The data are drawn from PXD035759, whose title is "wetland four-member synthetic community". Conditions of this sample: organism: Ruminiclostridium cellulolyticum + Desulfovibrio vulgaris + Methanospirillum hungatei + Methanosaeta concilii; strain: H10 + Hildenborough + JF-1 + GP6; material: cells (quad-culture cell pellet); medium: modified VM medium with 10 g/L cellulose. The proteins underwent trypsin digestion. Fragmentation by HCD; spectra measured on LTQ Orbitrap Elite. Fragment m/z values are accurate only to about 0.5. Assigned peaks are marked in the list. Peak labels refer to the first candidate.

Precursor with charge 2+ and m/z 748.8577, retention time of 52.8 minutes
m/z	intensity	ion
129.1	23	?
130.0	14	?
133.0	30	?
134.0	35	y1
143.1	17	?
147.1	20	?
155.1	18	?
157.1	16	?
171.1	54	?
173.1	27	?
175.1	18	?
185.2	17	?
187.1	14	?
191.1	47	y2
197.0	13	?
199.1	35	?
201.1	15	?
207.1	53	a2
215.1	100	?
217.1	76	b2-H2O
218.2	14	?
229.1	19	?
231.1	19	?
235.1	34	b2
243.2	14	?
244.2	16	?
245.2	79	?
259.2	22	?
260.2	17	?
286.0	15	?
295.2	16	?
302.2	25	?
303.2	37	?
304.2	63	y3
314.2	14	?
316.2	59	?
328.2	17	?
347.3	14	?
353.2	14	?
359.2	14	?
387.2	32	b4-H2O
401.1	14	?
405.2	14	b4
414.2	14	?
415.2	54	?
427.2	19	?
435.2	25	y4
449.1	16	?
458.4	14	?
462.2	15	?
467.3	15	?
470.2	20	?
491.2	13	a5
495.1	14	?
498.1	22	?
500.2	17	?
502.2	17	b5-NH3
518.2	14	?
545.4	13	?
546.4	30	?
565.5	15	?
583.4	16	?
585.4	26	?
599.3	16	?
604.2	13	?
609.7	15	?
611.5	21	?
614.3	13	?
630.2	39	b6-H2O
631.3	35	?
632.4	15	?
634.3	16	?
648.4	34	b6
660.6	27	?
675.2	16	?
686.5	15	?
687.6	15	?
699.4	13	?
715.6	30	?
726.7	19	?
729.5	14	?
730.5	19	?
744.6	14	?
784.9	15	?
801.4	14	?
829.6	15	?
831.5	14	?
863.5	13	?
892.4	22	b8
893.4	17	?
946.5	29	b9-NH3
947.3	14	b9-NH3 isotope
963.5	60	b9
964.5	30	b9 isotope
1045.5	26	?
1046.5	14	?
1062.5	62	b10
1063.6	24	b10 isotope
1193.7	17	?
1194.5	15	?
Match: SFIGNEPFAVMLGD
Conf.: 99%
Modified residues: none | Cleavages seen: 9 of 13 | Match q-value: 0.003 | Protein's organism: Ruminiclostridium cellulolyticum | Order taken from the database: S1-F2, I3-G4, N5-E6, P7-F8